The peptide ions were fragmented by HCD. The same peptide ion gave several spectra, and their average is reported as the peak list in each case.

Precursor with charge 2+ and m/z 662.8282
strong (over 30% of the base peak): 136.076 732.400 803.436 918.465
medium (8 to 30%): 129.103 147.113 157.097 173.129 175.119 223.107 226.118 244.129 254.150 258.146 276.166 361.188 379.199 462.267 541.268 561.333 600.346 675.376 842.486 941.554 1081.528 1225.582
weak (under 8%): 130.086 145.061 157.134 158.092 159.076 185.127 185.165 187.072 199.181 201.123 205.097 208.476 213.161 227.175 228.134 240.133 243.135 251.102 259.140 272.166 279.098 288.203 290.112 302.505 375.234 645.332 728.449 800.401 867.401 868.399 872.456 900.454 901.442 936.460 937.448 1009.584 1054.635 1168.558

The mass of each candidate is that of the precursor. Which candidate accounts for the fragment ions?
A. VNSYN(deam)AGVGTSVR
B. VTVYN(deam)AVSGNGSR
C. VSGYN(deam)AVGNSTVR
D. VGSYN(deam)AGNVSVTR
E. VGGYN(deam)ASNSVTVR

Answer: D (VGSYN(deam)AGNVSVTR).

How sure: almost certain, 99%
Peak identities: 175.12 y1 +R; 276.17 y2 +T; 375.23 y3 +V; 462.27 y4 +S; 561.33 y5 +V; 675.38 y6 +N; 732.40 y7 +G; 803.44 y8 +A; 918.47 y9 +N(deam); 1081.53 y10 +Y; 541.27 y10(2+); 1168.56 y11 +S; 1225.58 y12 +G; 157.10 b2 +VG; 244.13 b3 +S; 158.09 y1-NH3; 259.14 y2-NH3; 900.45 y9-H2O; 901.44 y9-NH3; 226.12 b3-H2O; 129.10 a2; 145.06 internal GS; 159.08 internal N(deam)A-CO; 173.13 internal VT-CO; 187.07 internal N(deam)A; 201.12 internal VT; 223.11 internal SY-CO; 251.10 internal SY; 279.10 internal YN(deam); 136.08 imm(Y)